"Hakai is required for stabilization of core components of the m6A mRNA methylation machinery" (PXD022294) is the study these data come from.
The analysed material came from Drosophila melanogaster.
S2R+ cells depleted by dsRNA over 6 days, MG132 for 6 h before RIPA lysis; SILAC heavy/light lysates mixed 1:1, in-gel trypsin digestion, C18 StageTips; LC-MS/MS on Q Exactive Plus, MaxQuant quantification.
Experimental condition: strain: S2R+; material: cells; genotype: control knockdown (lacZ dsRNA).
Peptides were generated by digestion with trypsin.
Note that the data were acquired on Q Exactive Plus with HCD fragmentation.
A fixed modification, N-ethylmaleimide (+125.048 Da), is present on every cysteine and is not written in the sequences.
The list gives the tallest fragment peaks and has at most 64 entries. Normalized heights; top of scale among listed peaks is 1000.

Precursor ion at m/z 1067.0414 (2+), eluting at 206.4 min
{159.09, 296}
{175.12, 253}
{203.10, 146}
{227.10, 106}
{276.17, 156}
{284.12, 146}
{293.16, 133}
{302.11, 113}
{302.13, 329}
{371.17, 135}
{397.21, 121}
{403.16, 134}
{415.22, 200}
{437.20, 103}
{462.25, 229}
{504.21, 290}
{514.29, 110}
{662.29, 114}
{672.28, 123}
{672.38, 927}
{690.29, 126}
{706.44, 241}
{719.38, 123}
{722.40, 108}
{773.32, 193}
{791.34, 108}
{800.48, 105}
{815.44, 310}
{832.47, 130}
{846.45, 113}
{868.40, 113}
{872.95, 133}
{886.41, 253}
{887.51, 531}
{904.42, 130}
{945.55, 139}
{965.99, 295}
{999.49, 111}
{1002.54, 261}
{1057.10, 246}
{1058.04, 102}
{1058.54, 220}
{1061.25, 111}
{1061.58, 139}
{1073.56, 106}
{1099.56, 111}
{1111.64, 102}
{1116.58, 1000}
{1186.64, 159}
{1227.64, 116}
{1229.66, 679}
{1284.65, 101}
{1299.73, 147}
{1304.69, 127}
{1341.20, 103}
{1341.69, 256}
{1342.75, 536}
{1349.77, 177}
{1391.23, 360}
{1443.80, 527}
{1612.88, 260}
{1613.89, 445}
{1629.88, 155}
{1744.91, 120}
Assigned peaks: y1 = 175.12, y2 = 276.17, y3 = 462.25, y5 = 672.38, y6 = 800.48, y7 = 887.51, y8 = 1002.54, y9 = 1116.58, y10 = 1229.66, y11 = 1342.75, y12 = 1443.80, y12++ = 722.40, y13 = 1629.88, y13++ = 815.44, y14 = 1744.91, y14++ = 872.95, y15++ = 965.99, b2 = 203.10, b4 = 504.21, b5 = 690.29, b6 = 791.34, b7 = 904.42, y9-NH3 = 1099.56, b3-H2O = 371.17, b5-H2O = 672.28, b6-H2O = 773.32, b7-H2O = 886.41, b8-H2O = 999.49, a5 = 662.29, p-H2O++ = 1058.04, p-NH3++ = 1058.54, internal-WD = 302.11, internal-TWD = 403.16, W immonium = 159.09
Sequences that fit:
1) TTWDWTLINDSKPIWTR, 99%
Mods: none | Elemental formula: C99H145N25O28 | Matched intensity: 64% | Measured neutral mass: 2132.068 Da | Residues the ladder does not order: P13-I14